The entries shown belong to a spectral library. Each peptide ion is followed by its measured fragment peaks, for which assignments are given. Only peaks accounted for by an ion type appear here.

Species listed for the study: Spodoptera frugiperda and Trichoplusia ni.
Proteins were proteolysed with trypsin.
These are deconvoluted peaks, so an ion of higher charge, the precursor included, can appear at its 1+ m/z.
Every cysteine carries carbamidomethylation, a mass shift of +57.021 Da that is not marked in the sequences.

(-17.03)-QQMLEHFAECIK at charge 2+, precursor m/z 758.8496
x:1257.501, int:21, assignment:b10; x:1097.472, int:43, assignment:b9; x:1033.485, int:29, assignment:y8; x:968.426, int:32, assignment:b8;
x:904.434, int:74, assignment:y7; x:897.389, int:32, assignment:b7; x:767.376, int:53, assignment:y6; x:750.325, int:47, assignment:b6;
x:722.326, int:17, assignment:a6; x:620.310, int:41, assignment:y5; x:549.269, int:19, assignment:y4; x:485.217, int:20, assignment:internal EHFA;
x:484.223, int:14, assignment:b4; x:456.227, int:17, assignment:a4; x:420.228, int:28, assignment:y3; x:371.138, int:100, assignment:b3;
x:343.146, int:15, assignment:a3; x:285.134, int:20, assignment:internal HF; x:267.109, int:17, assignment:internal EH; x:260.197, int:30, assignment:y2;
x:243.133, int:18, assignment:internal LE; x:240.098, int:61, assignment:b2; x:215.139, int:19, assignment:internal LE-CO; x:212.103, int:13, assignment:a2;
x:147.113, int:92, assignment:y1; x:133.043, int:39, assignment:imm. C(cam); x:130.086, int:59, assignment:y1-NH3; x:129.102, int:71, assignment:y1-H2O;
x:120.081, int:65, assignment:imm. F; x:110.072, int:79, assignment:imm. H
Chance of being right: 0.99

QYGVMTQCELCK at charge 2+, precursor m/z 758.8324
x:1225.536, int:49, assignment:y10; x:1079.428, int:32, assignment:b9-H2O; x:1069.447, int:81, assignment:y8; x:1051.432, int:19, assignment:y8-H2O;
x:938.405, int:75, assignment:y7; x:837.357, int:23, assignment:y6; x:820.335, int:32, assignment:y6-NH3; x:709.299, int:57, assignment:y5;
x:549.270, int:24, assignment:y4; x:431.192, int:38, assignment:b4-NH3; x:430.211, int:25, assignment:b4-H2O; x:420.229, int:47, assignment:y3;
x:403.202, int:73, assignment:y3-NH3; x:349.150, int:41, assignment:b3; x:332.122, int:18, assignment:b3-NH3; x:331.140, int:22, assignment:b3-H2O;
x:307.143, int:100, assignment:y2; x:292.129, int:31, assignment:b2; x:290.080, int:20, assignment:internal CE; x:289.133, int:14, assignment:y2-H2O;
x:275.102, int:40, assignment:b2-NH3; x:274.119, int:37, assignment:b2-H2O; x:264.134, int:94, assignment:a2; x:147.113, int:38, assignment:y1;
x:136.076, int:51, assignment:imm. Y; x:133.043, int:20, assignment:imm. C(cam); x:130.086, int:23, assignment:y1-NH3; x:129.102, int:96, assignment:y1-H2O
Chance of being right: 0.99

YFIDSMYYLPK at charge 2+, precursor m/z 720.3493
x:1129.566, int:7, assignment:y9; x:1016.476, int:10, assignment:y8; x:901.445, int:6, assignment:y7; x:497.171, int:12, assignment:internal DSMY;
x:382.143, int:10, assignment:internal SMY; x:357.249, int:11, assignment:y3; x:334.106, int:8, assignment:internal DSM; x:327.133, int:6, assignment:internal YY;
x:316.094, int:5, assignment:internal DSM-H2O; x:311.139, int:25, assignment:b2; x:295.113, int:4, assignment:internal MY; x:283.144, int:93, assignment:a2;
x:244.166, int:37, assignment:y2; x:229.118, int:4, assignment:internal ID; x:226.155, int:8, assignment:y2-H2O; x:201.123, int:6, assignment:internal ID-CO;
x:147.113, int:16, assignment:y1; x:136.076, int:100, assignment:imm. Y; x:130.086, int:7, assignment:y1-NH3; x:129.102, int:13, assignment:y1-H2O;
x:120.081, int:52, assignment:imm. F
Chance of being right: 0.99